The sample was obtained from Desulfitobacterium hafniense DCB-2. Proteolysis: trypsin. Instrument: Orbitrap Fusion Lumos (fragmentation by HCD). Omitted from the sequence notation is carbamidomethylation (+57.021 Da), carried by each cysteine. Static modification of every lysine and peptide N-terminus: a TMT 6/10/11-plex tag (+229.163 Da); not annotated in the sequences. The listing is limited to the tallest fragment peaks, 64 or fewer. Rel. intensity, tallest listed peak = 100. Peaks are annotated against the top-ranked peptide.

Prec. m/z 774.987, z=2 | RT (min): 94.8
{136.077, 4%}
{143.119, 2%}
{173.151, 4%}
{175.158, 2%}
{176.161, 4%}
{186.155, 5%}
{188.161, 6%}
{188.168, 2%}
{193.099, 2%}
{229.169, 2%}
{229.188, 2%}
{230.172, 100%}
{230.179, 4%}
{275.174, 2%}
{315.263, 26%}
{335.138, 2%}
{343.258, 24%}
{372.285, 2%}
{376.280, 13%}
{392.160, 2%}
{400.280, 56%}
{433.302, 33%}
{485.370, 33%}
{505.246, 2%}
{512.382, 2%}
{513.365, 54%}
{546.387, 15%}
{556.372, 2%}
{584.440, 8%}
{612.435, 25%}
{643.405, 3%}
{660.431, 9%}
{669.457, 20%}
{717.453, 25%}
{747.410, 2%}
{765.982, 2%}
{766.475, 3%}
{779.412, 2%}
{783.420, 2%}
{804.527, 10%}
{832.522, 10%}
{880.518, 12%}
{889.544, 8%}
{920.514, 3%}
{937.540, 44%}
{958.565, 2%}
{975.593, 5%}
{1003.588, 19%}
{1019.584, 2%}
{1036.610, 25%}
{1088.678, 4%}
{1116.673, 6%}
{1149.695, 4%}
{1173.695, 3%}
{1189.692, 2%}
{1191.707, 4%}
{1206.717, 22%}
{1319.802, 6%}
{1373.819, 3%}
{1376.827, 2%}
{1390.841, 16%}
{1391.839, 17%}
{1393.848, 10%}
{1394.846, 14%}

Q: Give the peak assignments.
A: 376.28 (y1) | 433.30 (y2) | 546.39 (y3) | 660.43 (y4) | 717.45 (y5) | 880.52 (y6) | 937.54 (y7) | 1036.61 (y8) | 1149.70 (y9) | 1206.72 (y10) | 343.26 (b1) | 400.28 (b2) | 513.37 (b3) | 612.44 (b4) | 669.46 (b5) | 832.52 (b6) | 889.54 (b7) | 1003.59 (b8) | 1116.67 (b9) | 1173.70 (b10) | 643.41 (y4-NH3) | 920.51 (y7-NH3) | 1019.58 (y8-NH3) | 1189.69 (y10-NH3) | 315.26 (a1) | 372.29 (a2) | 485.37 (a3) | 584.44 (a4) | 804.53 (a6) | 975.59 (a8) | 1088.68 (a9) | 765.98 (prec-H2O²⁺) | 766.48 (prec-NH3²⁺) | 335.14 (int(YGN)) | 392.16 (int(GYGN)) | 136.08 (Imm-Y) | 230.17 (tag ion)

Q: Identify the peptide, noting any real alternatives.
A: IGIVGYGNLGK 0.99

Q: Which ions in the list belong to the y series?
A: y1, y2, y3, y4, y5, y6, y7, y8, y9 and y10.